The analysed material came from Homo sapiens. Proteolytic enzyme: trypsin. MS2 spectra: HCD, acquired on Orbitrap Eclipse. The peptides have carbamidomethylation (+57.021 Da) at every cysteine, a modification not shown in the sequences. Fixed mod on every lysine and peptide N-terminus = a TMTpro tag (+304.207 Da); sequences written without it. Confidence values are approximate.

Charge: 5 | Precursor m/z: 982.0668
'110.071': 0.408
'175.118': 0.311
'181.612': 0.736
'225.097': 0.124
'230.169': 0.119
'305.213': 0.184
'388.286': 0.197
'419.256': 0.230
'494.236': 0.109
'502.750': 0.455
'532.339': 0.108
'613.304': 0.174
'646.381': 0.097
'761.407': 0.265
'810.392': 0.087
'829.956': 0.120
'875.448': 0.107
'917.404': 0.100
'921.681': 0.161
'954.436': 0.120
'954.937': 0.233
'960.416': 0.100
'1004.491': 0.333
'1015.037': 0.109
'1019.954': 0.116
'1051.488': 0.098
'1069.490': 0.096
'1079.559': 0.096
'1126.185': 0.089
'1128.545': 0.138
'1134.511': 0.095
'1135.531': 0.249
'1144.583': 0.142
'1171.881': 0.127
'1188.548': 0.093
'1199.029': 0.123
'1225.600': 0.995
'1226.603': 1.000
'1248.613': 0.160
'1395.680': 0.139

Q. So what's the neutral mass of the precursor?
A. Computed: 4905.298 Da. Method: (m/z − 1.00728) × 5.

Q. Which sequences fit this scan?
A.
1. NLNDNEMLFHSCQMVEESHEEEELKPPEQEIEIDR [99%]

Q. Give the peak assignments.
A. {"1226.603": "y(10) isotope", "1225.600": "y(10)", "110.071": "immonium H", "1004.491": "b(6)", "175.118": "y(1)", "761.407": "b(4)", "1135.531": "b(7)", "954.937": "b(13) 2+ isotope", "419.256": "b(1)", "305.213": "intact tag", "613.304": "y(10) 2+", "1248.613": "b(8)", "1395.680": "b(9)", "1128.545": "y(9)", "225.097": "HS internal", "954.436": "b(13) 2+", "1019.954": "b(14) 2+", "1015.037": "y(14) 2+", "532.339": "b(2)", "875.448": "b(5)", "646.381": "b(3)", "1069.490": "b(15) 2+", "1079.559": "y(15) 2+", "810.392": "b(11) 2+"}

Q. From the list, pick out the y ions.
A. y1, y9, y10, y14 and y15.

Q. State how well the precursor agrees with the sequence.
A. Error -1.1 ppm vs. calculated m/z 982.0678.

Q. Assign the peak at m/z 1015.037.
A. m/z 1015.037 = y(14) 2+; the last 14 residues (EELKPPEQEIEIDR), charge 2+.